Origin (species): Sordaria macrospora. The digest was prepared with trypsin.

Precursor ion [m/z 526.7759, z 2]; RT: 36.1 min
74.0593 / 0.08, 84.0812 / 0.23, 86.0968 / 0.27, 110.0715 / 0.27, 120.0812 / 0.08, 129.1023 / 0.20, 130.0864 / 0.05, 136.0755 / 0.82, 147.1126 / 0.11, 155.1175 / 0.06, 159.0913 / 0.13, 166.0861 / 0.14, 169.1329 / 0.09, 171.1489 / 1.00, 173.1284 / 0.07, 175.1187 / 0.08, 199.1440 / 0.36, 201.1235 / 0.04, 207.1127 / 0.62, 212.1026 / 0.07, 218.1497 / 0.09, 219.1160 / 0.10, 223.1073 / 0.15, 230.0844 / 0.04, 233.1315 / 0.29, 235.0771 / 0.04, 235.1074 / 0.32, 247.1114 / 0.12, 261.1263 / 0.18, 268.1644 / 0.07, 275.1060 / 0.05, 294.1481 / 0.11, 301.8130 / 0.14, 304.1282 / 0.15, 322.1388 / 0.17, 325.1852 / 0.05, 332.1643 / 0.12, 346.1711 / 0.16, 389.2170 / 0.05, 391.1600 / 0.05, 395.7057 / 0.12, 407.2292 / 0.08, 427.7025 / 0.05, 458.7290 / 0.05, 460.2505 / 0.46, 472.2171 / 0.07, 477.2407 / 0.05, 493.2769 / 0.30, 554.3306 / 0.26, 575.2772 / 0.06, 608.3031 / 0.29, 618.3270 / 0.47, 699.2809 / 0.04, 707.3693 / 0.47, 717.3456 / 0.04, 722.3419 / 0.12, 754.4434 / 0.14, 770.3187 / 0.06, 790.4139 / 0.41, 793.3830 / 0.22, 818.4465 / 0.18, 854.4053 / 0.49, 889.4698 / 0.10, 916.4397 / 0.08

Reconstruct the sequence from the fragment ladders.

Precursor (2+) at m/z 526.7759: neutral mass 1051.537 Da.

y ions read from the C-terminal end; the starting point is water plus a proton (19.018):
y1 147.1126: +128.0948 = K
y2 218.1497: +71.0371 = A
y? 493.2769: +275.1272 = a gap consistent with F + Q, or K + M(+15.99)
y? 608.3031: +115.0262 = D
y? 707.3693: +99.0662 = V
y? 854.4053: +147.0360 = M(+15.99)
Difference between MH+ and the last y ion: 198.14 = possibly V + V

Together the steps give <gap 198.14>M[Oxidation]VD<gap 275.1272>AK, with each open stretch written as its mass.

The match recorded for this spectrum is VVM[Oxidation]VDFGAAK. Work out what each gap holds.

VV weighs 198.137, for the gap of 198.14.
FGA weighs 275.127, for the gap of 275.1272.
Total: 1051.537 Da calculated, 1051.537 Da from the precursor.

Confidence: near certain
Marked peaks:
- 171.15: a(2)
- 854.41: y(8)
- 707.37: y(7)
- 790.41: y(8)-CH4SO
- 199.14: b(2)
- 493.28: y(5)
- 608.30: y(6)
- 84.08: immonium K-NH3
- 129.10: y(1)-H2O
- 395.71: y(8)-CH4SO 2+
- 147.11: y(1)
- 218.15: y(2)
- 120.08: immonium F
- 130.09: y(1)-NH3
- 427.70: y(8) 2+
- 477.24: y(9) 2+
- 391.16: internal DFGA
- 201.12: y(2)-NH3
Another precursor seems to contribute: M[Oxidation]LAFDPTSR [z=2] - y(1) 175.12, b(2) 261.13, b(3) 332.16, y(4) 460.25, y(5) 575.28, y(6) 722.34, y(7) 793.38